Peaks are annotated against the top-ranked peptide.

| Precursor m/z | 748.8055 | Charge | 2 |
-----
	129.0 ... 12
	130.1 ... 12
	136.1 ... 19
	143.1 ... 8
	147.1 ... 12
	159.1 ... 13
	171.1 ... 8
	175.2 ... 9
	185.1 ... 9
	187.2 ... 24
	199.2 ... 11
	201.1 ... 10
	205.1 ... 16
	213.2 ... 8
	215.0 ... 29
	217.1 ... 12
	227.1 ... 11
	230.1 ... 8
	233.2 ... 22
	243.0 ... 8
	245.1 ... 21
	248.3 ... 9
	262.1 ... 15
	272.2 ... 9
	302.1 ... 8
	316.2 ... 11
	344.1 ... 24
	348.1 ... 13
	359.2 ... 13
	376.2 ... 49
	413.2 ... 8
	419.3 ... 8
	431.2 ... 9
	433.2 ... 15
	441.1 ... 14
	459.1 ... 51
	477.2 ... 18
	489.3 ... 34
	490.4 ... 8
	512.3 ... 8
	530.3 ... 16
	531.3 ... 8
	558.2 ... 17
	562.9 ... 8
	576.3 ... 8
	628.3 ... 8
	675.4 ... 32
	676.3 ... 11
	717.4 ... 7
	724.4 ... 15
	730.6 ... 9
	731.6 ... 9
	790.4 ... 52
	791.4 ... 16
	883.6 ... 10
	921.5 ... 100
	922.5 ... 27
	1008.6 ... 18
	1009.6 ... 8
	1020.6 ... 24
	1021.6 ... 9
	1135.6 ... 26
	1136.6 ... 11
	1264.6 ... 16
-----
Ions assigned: 147.1: y1 | 159.1: Imm-W | 205.1: a2 | 215.0: b2-H2O | 233.2: b2 | 262.1: y2 | 344.1: b3-H2O | 359.2: y3-NH3 | 376.2: y3 | 459.1: b4-H2O | 477.2: b4 | 489.3: y4 | 490.4: y4 iso1 | 558.2: b5-H2O | 576.3: b5 | 675.4: y5 | 676.3: y5 iso1 | 790.4: y6 | 791.4: y6 iso1 | 921.5: y7 | 922.5: y7 iso1 | 1020.6: y8 | 1021.6: y8 iso1 | 1135.6: y9 | 1136.6: y9 iso1 | 1264.6: y10
Rank 1: ECEDVMDWINDK 99%
Formula: C62H93N15O24S2
Monoisotopic mass: 1495.5959 Da
Intensity explained: 61%
Bonds covered: 10 of 11
Neutral mass: 1495.596 Da
Residues the ladder does not order: E1-C2

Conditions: The sample was obtained from Mus musculus. Sample details: strain: C57BL/6J; material: sciatic nerve myelin fraction (pooled nerves); extract: myelin isolated by sucrose gradient ultracentrifugation. The protease used was trypsin. Instrument: Orbitrap Fusion Lumos, HCD. Low-resolution MS/MS; allow 0.5 m/z on fragment masses.